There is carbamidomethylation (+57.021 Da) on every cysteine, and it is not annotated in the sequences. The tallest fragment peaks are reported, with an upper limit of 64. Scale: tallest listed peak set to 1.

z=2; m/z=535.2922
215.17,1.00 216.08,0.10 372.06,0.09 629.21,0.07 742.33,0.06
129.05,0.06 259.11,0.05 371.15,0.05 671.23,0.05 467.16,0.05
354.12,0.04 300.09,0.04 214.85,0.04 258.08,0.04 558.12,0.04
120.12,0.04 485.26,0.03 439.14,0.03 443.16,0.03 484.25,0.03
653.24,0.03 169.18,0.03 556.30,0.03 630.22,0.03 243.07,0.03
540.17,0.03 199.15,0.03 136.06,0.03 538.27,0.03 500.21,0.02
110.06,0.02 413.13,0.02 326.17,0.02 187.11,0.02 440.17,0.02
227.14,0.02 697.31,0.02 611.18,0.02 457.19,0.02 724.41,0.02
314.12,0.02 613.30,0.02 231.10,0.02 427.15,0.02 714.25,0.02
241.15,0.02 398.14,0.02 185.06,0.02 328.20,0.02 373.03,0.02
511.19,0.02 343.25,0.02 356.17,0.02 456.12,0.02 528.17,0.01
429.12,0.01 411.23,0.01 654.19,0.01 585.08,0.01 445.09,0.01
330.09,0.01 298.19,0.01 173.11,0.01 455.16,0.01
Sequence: EELIADALPV - secure, 99%
Elemental formula: C48H80N10O17
Bond coverage: 7 of 9
Protein: Plakophilin-1 (PKP1, Q13835)
Neutral mass: 1068.570 Da
Termini: one end was not made by the enzyme
Order not shown by the fragments: P9-V10
Fragment matches: 215.17 [y2], 259.11 [b2], 372.06 [b3], 485.26 [b4], 556.30 [b5], 671.23 [b6], 742.33 [b7], 354.12 [b3-H2O], 467.16 [b4-H2O], 538.27 [b5-H2O], 653.24 [b6-H2O], 373.03 [b3 isotope], 654.19 [b6-H2O isotope]

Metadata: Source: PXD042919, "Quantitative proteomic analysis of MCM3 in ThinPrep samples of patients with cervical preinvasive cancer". Sample species: Homo sapiens. Sample details: material: cervical cytology cells (ThinPrep liquid-based sample); method: Orbitrap Fusion Lumos, DDA. The digestion used trypsin. The fragment scans are low resolution (about ±0.5 m/z).